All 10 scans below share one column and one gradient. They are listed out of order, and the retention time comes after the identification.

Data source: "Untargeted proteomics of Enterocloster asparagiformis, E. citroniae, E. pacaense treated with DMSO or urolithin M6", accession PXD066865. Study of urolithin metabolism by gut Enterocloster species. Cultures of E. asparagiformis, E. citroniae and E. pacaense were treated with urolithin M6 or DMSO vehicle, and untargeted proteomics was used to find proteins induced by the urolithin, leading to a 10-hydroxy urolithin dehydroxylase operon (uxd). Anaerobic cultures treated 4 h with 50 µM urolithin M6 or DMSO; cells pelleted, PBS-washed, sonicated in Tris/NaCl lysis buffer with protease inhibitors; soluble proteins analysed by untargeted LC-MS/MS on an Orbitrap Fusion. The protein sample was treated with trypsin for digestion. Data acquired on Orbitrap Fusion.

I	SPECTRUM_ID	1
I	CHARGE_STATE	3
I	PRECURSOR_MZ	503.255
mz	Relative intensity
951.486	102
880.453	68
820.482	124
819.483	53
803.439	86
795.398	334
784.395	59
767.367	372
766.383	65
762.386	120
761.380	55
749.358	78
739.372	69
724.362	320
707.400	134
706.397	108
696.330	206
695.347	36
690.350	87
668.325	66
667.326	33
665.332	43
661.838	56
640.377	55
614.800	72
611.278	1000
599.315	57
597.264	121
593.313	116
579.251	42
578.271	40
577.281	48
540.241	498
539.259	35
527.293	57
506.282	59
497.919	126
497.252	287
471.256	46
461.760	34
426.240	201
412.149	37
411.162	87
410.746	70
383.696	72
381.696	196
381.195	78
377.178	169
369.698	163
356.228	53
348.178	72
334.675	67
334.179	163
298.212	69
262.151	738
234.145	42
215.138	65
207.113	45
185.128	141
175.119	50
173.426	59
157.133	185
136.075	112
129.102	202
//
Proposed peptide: QGGADKGVAIAYDSR, firm, 99%
Assigned peaks: 136.075 imm. Y, 157.133 internal-AI-CO, 175.119 y1, 185.128 internal-AI, 262.151 y2, 348.178 b8-H2O^2, 356.228 internal-KGVA, 377.178 y3, 383.696 b9-H2O^2, 411.162 b5-H2O, 412.149 b5-NH3, 497.252 prec-H2O^3, 539.259 b6-H2O, 540.241 y4, 597.264 b7-NH3, 611.278 y5, 614.800 b13-H2O^2, 661.838 y13^2, 667.326 b14^2, 690.350 y14^2, 695.347 b8-H2O, 696.330 b8-NH3, 724.362 y6, 766.383 b9-H2O, 767.367 b9-NH3, 784.395 b9, 795.398 y7, 880.453 b10-NH3, 951.486 y9
Retention time: 53.7 min

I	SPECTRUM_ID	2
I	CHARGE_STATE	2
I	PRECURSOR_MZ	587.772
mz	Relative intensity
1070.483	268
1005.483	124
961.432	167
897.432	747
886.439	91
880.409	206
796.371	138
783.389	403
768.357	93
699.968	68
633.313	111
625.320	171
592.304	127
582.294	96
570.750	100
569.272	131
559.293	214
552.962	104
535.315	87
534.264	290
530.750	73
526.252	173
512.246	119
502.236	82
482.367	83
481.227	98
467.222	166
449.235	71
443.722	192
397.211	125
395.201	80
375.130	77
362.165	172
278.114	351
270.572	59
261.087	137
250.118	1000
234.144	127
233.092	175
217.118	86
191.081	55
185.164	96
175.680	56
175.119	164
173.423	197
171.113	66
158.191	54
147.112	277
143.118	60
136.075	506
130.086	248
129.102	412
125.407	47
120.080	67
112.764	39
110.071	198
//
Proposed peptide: NYNGTVEYSK, firm, 99%
Assigned peaks: 129.102 y1-H2O, 130.086 y1-NH3, 136.075 imm. Y, 147.112 y1, 217.118 y2-NH3, 234.144 y2, 250.118 a2, 261.087 b2-NH3, 278.114 b2, 375.130 b3-NH3, 397.211 y3, 526.252 y4, 530.750 y9^2, 625.320 y5, 783.389 y7, 880.409 y8-NH3, 897.432 y8
Retention time: 45.8 min

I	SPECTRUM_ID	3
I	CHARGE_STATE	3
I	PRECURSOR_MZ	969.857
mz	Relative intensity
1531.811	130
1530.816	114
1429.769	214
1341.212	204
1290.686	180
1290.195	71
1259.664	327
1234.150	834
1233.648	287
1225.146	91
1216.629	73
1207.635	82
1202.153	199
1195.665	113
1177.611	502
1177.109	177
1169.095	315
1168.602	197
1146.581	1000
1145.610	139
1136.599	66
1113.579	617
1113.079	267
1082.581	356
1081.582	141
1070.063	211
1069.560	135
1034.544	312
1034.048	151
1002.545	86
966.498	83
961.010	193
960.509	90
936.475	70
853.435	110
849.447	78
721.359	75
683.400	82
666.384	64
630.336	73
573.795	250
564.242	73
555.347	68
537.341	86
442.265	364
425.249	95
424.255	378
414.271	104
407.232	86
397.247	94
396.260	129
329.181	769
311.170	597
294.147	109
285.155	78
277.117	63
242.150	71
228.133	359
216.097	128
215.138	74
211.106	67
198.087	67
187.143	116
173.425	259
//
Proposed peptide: INTILQSAFFELTGIIPAEKANELM(+15.99)K, firm, 99%
Assigned peaks: 187.143 internal-TI-CO, 198.087 internal-NT-H2O, 211.106 b2-NH3, 215.138 internal-TI, 216.097 internal-NT, 228.133 b2, 242.150 internal-LQ, 277.117 internal-FE, 294.147 y2, 311.170 b3-H2O, 329.181 b3, 407.232 y3, 414.271 a4, 424.255 b4-H2O, 442.265 b4, 537.341 b5-H2O, 555.347 b5, 573.795 y10^2, 630.336 y11^2, 666.384 b6-NH3, 721.359 y6, 849.447 y7, 960.509 y17^2, 961.010 y17^2 M+1, 1034.048 y18^2, 1034.544 y18^2 M+1, 1069.560 y19^2, 1070.063 y19^2 M+1, 1082.581 y10-CH4SO, 1113.079 y20^2, 1113.579 y20^2 M+1, 1146.581 y10, 1168.602 y21-NH3^2, 1169.095 y21-NH3^2 M+1, 1177.109 y21^2, 1195.665 y11-CH4SO, 1225.146 y22-NH3^2, 1233.648 y22^2, 1259.664 y11, 1290.195 y23^2, 1290.686 y23^2 M+1, 1429.769 y13, 1530.816 y14, 1531.811 y14 M+1
Retention time: 157.2 min

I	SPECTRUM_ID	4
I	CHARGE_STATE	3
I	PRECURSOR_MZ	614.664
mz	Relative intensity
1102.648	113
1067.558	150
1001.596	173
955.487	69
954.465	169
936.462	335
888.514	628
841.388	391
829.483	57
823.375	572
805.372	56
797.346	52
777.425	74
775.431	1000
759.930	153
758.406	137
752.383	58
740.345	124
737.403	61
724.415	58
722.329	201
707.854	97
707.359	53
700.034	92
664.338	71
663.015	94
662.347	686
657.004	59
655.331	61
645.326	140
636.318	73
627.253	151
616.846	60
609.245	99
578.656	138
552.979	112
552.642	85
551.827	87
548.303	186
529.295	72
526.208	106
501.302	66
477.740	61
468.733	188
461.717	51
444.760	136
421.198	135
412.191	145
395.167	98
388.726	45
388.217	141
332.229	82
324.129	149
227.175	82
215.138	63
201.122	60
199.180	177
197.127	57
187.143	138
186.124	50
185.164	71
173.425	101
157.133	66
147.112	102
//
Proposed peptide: DAHAMTITLLLNSEGKK, firm, 99%
Assigned peaks: 147.112 y1, 186.124 internal-GK, 187.143 internal-TI-CO, 197.127 internal-TI-H2O, 199.180 internal-LL-CO, 215.138 internal-TI, 227.175 internal-LL, 324.129 b3, 332.229 y3, 388.217 y7^2, 395.167 b4, 412.191 b8-H2O^2, 421.198 b8^2, 444.760 y8^2, 468.733 b9-H2O^2, 477.740 b9^2, 501.302 y9^2, 526.208 b5, 548.303 y5, 551.827 y10^2, 552.642 y15^3, 552.979 y15^3 M+1, 609.245 b6-H2O, 627.253 b6, 645.326 y6-NH3, 662.347 y6, 722.329 b7-H2O, 724.415 y13^2, 740.345 b7, 758.406 y7-NH3, 759.930 y14^2, 775.431 y7, 823.375 b8-H2O, 841.388 b8, 888.514 y8, 936.462 b9-H2O, 954.465 b9, 1001.596 y9, 1067.558 b10, 1102.648 y10
Retention time: 97.6 min

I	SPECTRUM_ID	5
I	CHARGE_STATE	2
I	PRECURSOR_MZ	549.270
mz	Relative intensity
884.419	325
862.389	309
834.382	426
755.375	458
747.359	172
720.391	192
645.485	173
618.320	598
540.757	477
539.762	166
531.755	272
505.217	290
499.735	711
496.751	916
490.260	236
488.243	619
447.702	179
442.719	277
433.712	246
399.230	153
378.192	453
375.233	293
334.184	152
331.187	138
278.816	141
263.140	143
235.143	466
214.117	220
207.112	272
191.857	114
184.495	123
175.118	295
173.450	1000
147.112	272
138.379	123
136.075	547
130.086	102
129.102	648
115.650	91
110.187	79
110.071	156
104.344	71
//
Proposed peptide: VNEHQDSLR, firm, 99%
Assigned peaks: 110.071 imm. H, 175.118 y1, 214.117 b2, 375.233 y3, 378.192 y6^2, 433.712 y7-H2O^2, 490.260 y4, 499.735 y8^2, 540.757 prec-NH3^2, 618.320 y5, 755.375 y6, 884.419 y7
Retention time: 26.2 min

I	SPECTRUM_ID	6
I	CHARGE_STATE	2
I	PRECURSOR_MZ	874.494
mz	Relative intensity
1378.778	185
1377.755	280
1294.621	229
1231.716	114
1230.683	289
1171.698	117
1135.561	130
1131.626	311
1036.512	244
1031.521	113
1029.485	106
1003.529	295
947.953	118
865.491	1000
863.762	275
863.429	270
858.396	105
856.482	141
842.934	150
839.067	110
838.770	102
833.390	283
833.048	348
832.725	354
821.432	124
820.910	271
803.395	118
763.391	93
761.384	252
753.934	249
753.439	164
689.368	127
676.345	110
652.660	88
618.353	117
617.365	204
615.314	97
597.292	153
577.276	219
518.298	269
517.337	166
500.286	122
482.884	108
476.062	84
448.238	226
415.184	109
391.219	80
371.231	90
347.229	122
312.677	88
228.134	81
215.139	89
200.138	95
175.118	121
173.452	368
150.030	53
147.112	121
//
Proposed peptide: ELKFVKDIVVETAEK, firm, 99%
Assigned peaks: 147.112 y1, 215.139 a2, 371.231 b3, 448.238 y4, 500.286 b4-H2O, 518.298 b4, 577.276 y5, 617.365 b5, 676.345 y6, 753.439 y13^2, 753.934 y13^2 M+1, 865.491 prec-H2O^2, 1003.529 y9, 1131.626 y10, 1171.698 b10, 1230.683 y11, 1377.755 y12
Retention time: 93.8 min

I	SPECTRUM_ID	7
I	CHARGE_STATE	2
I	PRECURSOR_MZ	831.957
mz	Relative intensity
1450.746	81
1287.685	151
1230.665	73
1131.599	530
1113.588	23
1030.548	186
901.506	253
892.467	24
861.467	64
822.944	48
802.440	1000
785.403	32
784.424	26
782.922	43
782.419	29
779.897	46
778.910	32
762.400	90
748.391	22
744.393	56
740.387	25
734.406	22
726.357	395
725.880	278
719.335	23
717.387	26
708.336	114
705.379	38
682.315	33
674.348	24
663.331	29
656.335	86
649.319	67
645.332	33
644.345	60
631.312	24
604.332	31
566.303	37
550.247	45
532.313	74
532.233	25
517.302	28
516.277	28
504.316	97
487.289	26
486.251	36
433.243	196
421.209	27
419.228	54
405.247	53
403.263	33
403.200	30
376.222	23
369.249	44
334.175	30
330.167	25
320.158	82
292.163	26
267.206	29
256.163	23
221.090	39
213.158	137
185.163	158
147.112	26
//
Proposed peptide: VLYGVTEVPTSNAGKK, firm, 99%
Assigned peaks: 147.112 y1, 185.163 a2, 213.158 b2, 221.090 internal-YG, 320.158 internal-YGV, 330.167 internal-VTE, 334.175 internal-LYG, 376.222 b3, 403.263 y4, 405.247 a4, 421.209 internal-YGVT, 433.243 b4, 504.316 a5, 517.302 y5, 532.313 b5, 566.303 y11^2, 604.332 y6, 644.345 y13^2, 705.379 y7, 725.880 y14^2, 734.406 a7, 744.393 b7-H2O, 762.400 b7, 782.419 y15^2, 782.922 y15^2 M+1, 784.424 y8-H2O, 785.403 y8-NH3, 802.440 y8, 822.944 prec-H2O^2, 861.467 b8, 901.506 y9, 1030.548 y10, 1113.588 y11-H2O, 1131.599 y11, 1230.665 y12, 1287.685 y13, 1450.746 y14
Retention time: 66.7 min

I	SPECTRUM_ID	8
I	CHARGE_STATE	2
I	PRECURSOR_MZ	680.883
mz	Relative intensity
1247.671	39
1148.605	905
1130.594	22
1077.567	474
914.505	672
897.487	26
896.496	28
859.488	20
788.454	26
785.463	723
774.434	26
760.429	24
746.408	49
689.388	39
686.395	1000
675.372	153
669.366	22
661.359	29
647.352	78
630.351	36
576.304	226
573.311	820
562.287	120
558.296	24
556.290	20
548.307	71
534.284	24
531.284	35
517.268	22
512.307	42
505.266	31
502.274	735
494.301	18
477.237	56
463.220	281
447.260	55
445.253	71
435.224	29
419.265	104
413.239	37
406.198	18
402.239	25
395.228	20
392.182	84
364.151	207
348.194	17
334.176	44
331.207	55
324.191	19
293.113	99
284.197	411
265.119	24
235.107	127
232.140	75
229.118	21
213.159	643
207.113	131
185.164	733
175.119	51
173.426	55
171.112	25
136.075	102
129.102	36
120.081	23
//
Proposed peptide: IVAYEVIAGNVGR, firm, 99%
Assigned peaks: 136.075 imm. Y, 171.112 internal-VA, 175.119 y1, 185.164 a2, 207.113 internal-AY-CO, 213.159 b2, 229.118 internal-EV, 232.140 y2, 235.107 internal-AY, 265.119 internal-YE-CO, 284.197 b3, 293.113 internal-YE, 331.207 y3, 334.176 internal-VAY, 364.151 internal-AYE, 392.182 internal-YEV, 413.239 internal-EVIA, 419.265 a4, 445.253 y4, 447.260 b4, 463.220 internal-VAYE, 502.274 y5, 505.266 internal-YEVI, 548.307 a5, 558.296 b5-H2O, 573.311 y6, 576.304 b5, 669.366 y7-NH3, 675.372 b6, 686.395 y7, 785.463 y8, 788.454 b7, 859.488 b8, 896.496 y9-H2O, 914.505 y9, 1077.567 y10, 1130.594 y11-H2O, 1148.605 y11, 1247.671 y12
Retention time: 98.5 min

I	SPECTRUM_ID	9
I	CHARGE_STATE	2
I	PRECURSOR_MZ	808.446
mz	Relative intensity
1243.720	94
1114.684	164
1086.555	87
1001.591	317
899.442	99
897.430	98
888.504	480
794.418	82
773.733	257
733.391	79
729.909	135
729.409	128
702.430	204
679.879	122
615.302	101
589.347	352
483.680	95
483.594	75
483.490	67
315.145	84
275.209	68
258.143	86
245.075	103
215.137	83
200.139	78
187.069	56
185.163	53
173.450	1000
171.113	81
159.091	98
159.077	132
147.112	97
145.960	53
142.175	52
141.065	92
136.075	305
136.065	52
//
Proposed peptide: SAVDELLWIWQKK, firm, 99%
Assigned peaks: 141.065 b2-H2O, 147.112 y1, 159.077 b2, 159.091 imm. W, 171.113 internal-AV, 245.075 internal-DE, 258.143 b3, 275.209 y2, 315.145 internal-WQ, 589.347 y4, 615.302 b6, 679.879 y10^2, 702.430 y5, 729.409 y11^2, 729.909 y11^2 M+1, 888.504 y6, 1001.591 y7, 1114.684 y8, 1243.720 y9
Retention time: 135.3 min

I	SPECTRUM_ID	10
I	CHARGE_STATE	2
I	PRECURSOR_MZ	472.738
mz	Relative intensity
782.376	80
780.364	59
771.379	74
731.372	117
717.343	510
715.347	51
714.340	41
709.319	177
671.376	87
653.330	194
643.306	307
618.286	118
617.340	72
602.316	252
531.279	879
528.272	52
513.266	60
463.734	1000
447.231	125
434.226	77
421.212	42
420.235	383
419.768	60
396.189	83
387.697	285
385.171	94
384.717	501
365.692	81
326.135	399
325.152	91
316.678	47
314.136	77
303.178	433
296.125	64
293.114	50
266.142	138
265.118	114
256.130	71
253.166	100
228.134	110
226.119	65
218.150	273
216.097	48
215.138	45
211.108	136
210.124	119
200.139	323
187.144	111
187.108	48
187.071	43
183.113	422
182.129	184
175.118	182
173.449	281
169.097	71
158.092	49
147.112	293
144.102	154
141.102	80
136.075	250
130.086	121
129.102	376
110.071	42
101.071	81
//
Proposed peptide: QVDAPSEAK, firm, 99%
Assigned peaks: 101.071 a1, 129.102 y1-H2O, 130.086 y1-NH3, 141.102 internal-AP-CO, 147.112 y1, 169.097 internal-AP, 187.071 internal-DA, 200.139 a2, 210.124 b2-H2O, 211.108 b2-NH3, 218.150 y2, 228.134 b2, 256.130 internal-APS, 266.142 y5^2, 296.125 internal-PSE-H2O, 314.136 internal-PSE, 325.152 b3-H2O, 326.135 b3-NH3, 385.171 internal-APSE, 396.189 b4-H2O, 434.226 y4, 463.734 prec-H2O^2, 513.266 y5-H2O, 531.279 y5, 602.316 y6, 709.319 b7-H2O, 717.343 y7
Retention time: 29.9 min